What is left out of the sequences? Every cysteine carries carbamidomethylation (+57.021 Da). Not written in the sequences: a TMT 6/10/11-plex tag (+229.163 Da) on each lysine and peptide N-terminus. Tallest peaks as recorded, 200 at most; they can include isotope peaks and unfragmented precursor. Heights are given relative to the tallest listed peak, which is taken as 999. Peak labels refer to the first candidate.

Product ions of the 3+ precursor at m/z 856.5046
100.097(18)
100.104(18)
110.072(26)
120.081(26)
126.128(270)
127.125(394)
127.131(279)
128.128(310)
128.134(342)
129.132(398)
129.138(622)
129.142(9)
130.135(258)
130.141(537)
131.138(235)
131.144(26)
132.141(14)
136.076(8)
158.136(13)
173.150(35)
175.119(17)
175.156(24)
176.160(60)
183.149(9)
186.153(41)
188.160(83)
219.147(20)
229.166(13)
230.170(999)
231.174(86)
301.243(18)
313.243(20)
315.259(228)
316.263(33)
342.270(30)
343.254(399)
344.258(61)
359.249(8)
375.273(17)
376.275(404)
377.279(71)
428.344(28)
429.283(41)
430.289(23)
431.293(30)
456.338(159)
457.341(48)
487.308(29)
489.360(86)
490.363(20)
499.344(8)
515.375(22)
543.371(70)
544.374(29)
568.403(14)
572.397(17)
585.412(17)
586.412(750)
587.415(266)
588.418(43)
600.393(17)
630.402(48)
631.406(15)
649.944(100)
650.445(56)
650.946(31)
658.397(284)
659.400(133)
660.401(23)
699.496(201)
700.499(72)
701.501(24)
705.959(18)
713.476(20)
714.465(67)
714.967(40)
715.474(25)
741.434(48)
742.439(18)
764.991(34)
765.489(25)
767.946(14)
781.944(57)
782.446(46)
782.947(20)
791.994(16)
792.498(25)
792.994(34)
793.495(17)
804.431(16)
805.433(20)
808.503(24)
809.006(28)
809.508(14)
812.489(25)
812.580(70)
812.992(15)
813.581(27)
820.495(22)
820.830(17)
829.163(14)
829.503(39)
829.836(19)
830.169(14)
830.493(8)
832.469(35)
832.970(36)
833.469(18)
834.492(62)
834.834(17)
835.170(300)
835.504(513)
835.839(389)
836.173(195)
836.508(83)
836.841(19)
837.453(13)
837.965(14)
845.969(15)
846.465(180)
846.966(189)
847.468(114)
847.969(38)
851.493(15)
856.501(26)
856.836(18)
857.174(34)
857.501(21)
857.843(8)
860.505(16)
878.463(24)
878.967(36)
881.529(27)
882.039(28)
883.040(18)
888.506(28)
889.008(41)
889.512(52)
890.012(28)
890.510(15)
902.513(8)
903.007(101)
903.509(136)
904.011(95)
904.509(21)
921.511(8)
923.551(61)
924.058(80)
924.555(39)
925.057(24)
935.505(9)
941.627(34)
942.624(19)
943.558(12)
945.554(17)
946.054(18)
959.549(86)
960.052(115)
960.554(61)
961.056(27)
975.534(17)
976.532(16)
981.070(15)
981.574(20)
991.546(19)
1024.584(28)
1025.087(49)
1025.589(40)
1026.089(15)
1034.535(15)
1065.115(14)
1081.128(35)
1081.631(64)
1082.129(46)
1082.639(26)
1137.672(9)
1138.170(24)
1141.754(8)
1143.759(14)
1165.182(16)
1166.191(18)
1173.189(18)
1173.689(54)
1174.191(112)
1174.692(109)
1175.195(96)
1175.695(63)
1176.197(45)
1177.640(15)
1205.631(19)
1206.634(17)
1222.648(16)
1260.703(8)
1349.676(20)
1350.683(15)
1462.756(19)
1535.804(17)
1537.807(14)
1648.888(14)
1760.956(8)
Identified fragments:
m/z 376.275: y1 +K
m/z 489.360: y2 +L
m/z 586.412: y3 +P
m/z 699.496: y4 +L
m/z 812.580: y5 +I
m/z 941.627: y6 +E
m/z 649.944: y7++ +K
m/z 714.465: y8++ +E
m/z 764.991: y9++ +T
m/z 808.503: y10++ +S
m/z 343.254: b1 +I
m/z 456.338: b2 +L
m/z 543.371: b3 +S
m/z 658.397: b4 +D
m/z 805.433: b5 +M[Oxidation]
m/z 878.463: b11++
m/z 991.546: b13++ +IL
m/z 359.249: y1-NH3
m/z 568.403: y3-H2O
m/z 741.434: b5-CH4SO
m/z 888.506: b6-CH4SO
m/z 975.534: b7-CH4SO
m/z 1205.631: b9-CH4SO
m/z 315.259: a1
m/z 428.344: a2
m/z 515.375: a3
m/z 630.402: a4
m/z 835.170: parent-CH4SO+++
m/z 856.501: parent+++
m/z 487.308: internal EK
m/z 600.393: internal KEI
m/z 713.476: internal KEIL
m/z 120.081: F immonium
m/z 230.170: cleaved tag
m/z 126.128: reporter
m/z 127.125: reporter
m/z 127.131: reporter
m/z 128.128: reporter
m/z 128.134: reporter
m/z 129.132: reporter
m/z 129.138: reporter
m/z 129.142: reporter
m/z 130.135: reporter
m/z 130.141: reporter
m/z 131.138: reporter
m/z 131.144: reporter
m/z 132.141: reporter isotope
m/z 231.174: cleaved tag isotope
m/z 316.263: a1 isotope
m/z 344.258: b1 isotope
m/z 377.279: y1 isotope
m/z 457.341: b2 isotope
m/z 490.363: y2 isotope
m/z 544.374: b3 isotope
m/z 587.415: y3 isotope
m/z 588.418: y3 2nd isotope
m/z 631.406: a4 isotope
m/z 650.445: y7++ isotope
m/z 650.946: y7++ 2nd isotope
m/z 659.400: b4 isotope
m/z 660.401: b4 2nd isotope
m/z 700.499: y4 isotope
m/z 701.501: y4 2nd isotope
m/z 714.967: y8++ isotope
m/z 715.474: y8++ 2nd isotope
m/z 742.439: b5-CH4SO isotope
m/z 765.489: y9++ isotope
m/z 809.006: y10++ isotope
m/z 809.508: y10++ 2nd isotope
m/z 813.581: y5 isotope
m/z 835.504: parent-CH4SO+++ isotope
m/z 835.839: parent-CH4SO+++ 2nd isotope
m/z 836.173: parent-CH4SO+++ 3rd isotope
m/z 856.836: parent+++ isotope
m/z 857.174: parent+++ 2nd isotope
m/z 857.501: parent+++ 3rd isotope
m/z 878.967: b11++ isotope
m/z 942.624: y6 isotope
m/z 976.532: b7-CH4SO isotope
m/z 1206.634: b9-CH4SO isotope
Peptide: ILSDM[Oxidation]FSTEKEILPLK - 99%
Mods: oxidation on M5 | Matched intensity: 72% | Backbone bonds with an ion: 15 of 15 | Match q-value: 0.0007 | From protein: Carboxylesterase 1C (Ces1c, P23953) | Protein's organism: Mus musculus | Residues the ladder does not order: none

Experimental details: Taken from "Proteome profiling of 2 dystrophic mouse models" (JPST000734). Derived from Mus musculus. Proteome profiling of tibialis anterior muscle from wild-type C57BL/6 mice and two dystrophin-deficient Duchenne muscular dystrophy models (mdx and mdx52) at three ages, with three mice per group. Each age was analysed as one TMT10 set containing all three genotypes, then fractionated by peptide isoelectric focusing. Enzymatic digestion was performed using trypsin. These are HCD spectra acquired on Q Exactive.